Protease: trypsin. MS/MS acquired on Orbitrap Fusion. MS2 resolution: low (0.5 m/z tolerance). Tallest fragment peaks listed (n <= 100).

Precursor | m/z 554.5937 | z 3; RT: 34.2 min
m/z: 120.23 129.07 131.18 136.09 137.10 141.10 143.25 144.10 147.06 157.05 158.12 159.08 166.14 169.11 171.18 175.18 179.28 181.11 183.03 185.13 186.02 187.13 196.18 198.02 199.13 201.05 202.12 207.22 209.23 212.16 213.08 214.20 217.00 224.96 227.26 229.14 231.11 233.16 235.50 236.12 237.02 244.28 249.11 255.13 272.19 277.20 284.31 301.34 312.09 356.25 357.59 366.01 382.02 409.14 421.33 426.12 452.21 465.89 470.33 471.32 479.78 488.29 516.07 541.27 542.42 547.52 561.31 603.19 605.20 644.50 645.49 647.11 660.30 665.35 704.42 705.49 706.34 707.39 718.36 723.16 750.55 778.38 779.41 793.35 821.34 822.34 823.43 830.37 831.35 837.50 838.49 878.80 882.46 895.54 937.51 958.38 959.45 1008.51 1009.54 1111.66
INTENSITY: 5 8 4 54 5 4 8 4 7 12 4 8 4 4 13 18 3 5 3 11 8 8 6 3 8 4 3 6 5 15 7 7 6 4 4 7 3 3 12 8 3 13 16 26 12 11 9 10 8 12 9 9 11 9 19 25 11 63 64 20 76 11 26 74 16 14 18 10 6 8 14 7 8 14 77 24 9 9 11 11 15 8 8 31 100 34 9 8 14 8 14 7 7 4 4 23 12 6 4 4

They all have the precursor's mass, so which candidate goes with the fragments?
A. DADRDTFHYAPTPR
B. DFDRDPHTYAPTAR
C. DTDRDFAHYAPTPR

Chosen: C (DTDRDFAHYAPTPR).

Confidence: confident, 99%
Fragment annotation: y1 = 175.18, y2 = 272.19, y3²⁺ = 187.13, y4 = 470.33, y5 = 541.27, y6 = 704.42, y7²⁺ = 421.33, b4 = 488.29, b5 = 603.19, b7 = 821.34, b8 = 958.38, b8²⁺ = 479.78, b9²⁺ = 561.31, b11²⁺ = 645.49, y3-NH3 = 356.25, b2-H2O = 199.13, imm(F) = 120.23, imm(Y) = 136.09, y4 iso1 = 471.32, y5 iso1 = 542.42, y6 iso1 = 705.49, b7 iso1 = 822.34, b8 iso1 = 959.45